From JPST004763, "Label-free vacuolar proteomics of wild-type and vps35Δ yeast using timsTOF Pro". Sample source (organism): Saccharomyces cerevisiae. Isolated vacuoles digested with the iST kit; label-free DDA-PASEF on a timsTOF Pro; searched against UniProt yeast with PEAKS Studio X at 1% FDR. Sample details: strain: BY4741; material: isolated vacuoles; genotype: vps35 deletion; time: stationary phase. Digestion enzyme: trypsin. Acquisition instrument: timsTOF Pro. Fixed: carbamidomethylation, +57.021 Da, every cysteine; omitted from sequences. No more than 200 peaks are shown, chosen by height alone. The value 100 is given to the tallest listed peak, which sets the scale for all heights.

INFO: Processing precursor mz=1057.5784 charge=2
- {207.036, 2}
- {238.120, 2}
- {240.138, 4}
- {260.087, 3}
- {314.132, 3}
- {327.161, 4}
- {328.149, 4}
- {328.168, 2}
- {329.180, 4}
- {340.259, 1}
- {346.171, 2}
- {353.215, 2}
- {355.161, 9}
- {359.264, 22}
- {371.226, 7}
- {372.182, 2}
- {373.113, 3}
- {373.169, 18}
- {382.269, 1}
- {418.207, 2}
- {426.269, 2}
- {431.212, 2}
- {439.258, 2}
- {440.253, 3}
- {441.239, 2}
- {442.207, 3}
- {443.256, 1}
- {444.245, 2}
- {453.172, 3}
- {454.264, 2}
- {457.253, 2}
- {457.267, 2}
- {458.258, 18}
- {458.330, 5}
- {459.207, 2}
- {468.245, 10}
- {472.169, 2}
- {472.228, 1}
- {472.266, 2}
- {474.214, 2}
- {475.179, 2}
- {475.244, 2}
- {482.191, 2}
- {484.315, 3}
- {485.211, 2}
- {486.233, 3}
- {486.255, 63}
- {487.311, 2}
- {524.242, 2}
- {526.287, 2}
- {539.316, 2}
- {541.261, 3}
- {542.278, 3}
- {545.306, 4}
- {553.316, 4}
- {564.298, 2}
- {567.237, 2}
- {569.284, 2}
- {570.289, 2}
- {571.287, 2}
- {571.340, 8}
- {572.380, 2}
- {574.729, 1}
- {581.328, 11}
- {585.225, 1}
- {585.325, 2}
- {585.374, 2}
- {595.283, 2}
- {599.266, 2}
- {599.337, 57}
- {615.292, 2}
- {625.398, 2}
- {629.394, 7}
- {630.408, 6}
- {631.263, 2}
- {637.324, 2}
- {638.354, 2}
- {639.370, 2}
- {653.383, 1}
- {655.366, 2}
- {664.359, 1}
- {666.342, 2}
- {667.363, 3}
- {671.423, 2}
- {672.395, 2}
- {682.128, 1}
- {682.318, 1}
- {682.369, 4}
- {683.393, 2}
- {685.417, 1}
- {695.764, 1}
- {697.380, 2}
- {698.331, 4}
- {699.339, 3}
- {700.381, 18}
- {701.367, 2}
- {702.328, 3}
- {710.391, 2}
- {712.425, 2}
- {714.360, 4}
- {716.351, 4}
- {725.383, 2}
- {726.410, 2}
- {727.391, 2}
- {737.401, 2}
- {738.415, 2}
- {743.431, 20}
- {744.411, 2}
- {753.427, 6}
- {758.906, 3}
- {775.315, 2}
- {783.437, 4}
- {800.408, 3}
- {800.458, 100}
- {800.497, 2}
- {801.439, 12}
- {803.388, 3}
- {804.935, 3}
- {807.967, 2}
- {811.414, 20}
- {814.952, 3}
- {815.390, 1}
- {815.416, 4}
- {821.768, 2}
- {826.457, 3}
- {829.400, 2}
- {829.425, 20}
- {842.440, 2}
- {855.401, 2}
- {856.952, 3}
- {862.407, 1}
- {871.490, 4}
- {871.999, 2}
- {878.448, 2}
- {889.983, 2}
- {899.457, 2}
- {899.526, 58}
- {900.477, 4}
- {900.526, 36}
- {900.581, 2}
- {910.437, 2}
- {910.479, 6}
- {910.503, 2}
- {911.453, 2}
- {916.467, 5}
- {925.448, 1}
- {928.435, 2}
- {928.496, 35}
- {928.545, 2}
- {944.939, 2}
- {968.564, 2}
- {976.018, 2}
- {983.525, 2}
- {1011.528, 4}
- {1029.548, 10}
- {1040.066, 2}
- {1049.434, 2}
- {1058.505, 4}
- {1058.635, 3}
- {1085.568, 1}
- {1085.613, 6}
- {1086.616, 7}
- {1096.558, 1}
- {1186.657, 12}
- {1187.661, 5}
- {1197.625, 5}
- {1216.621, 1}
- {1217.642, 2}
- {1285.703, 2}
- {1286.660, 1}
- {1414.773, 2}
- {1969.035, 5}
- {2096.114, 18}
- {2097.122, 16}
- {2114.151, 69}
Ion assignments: y3 +LVK = 359.264, y4 +V = 458.330, y5 +N = 572.380, y6 +G = 629.394, y7 +N = 743.431, y8 +G = 800.458, y9 +V = 899.526, y10 +W = 1085.613, y11 +T = 1186.657, y12 +V = 1285.703, y13 +E = 1414.773, y15²⁺ +IT = 814.952, y16²⁺ +L = 871.490, b3 +DGS = 260.087, b4 +L = 373.169, b5 +L = 486.255, b6 +I = 599.337, b7 +T = 700.381, b8 +E = 829.425, b9 +V = 928.496, b10 +T = 1029.548, y7-NH3 = 726.410, y8-NH3 = 783.437, y11-NH3²⁺ = 585.325, b4-H2O = 355.161, b5-H2O = 468.245, b6-H2O = 581.328, b7-H2O = 682.369, b8-H2O = 811.414, b9-H2O = 910.479, b10-H2O = 1011.528, b11-H2O = 1197.625, a5 = 458.258, a6 = 571.340, prec = 2114.151, internal LLI = 340.259, internal GSLL = 371.226, internal NVLV = 426.269, internal TEVT = 431.212, internal LITE = 457.267, y16²⁺ 13C = 871.999, y9 13C = 900.526, y10 13C = 1086.616, y11 13C = 1187.661
Proposed peptide: DGSLLITEVTWVGNGNVLVK
Assignment confidence: 0.99
Lower-ranked matches: none close
Modified residues: none | Molecular formula: C95H156N24O30 | Theoretical neutral mass: 2113.1419 Da | Error: +0.2 ppm | Matched intensity: 68% | Backbone bonds with an ion: 15 of 19 | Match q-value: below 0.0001 | Protein's organism: Saccharomyces cerevisiae | Observed mass: 2113.142 Da | Order not fixed by the main ion series: D1-S3, L18-K20